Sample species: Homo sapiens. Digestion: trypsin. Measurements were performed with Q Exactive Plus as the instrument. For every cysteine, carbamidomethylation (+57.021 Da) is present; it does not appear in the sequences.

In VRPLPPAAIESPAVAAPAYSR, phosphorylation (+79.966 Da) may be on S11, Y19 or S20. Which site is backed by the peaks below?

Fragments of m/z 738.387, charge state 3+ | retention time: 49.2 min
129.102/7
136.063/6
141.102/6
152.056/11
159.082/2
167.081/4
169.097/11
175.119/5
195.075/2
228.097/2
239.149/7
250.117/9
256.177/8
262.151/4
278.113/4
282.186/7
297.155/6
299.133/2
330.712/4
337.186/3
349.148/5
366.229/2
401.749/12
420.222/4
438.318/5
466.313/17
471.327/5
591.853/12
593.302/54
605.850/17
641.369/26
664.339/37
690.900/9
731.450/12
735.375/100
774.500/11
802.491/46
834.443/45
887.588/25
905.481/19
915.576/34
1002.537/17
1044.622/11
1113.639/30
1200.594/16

y5 at 593.302, y7 at 735.375 and y8 at 834.443 can be explained by S11 but not by Y19. Looking at y5 at 593.302, y7 at 735.375 and y8 at 834.443, the match is with S11, not with S20. Site = S11; peptide = VRPLPPAAIES(ph)PAVAAPAYSR.

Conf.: almost certain, 99%
Matched peaks:
141.102,int PA-CO
169.097,int PA
175.119,y1
239.149,b2-NH3
256.177,b2
262.151,y2
282.186,b5^2
297.155,y5^2
330.712,b6^2
337.186,int PPAA
366.229,b7^2
401.749,b8^2
438.318,a4
466.313,b4
593.302,y5
605.850,b12-H3PO4^2
641.369,b13-H3PO4^2
664.339,y6
690.900,b14-H3PO4^2
731.450,b7
735.375,y7
774.500,a8
802.491,b8
834.443,y8
905.481,y9
915.576,b9
1002.537,y10
1044.622,b10
1113.639,b11-H3PO4
1200.594,y12-H3PO4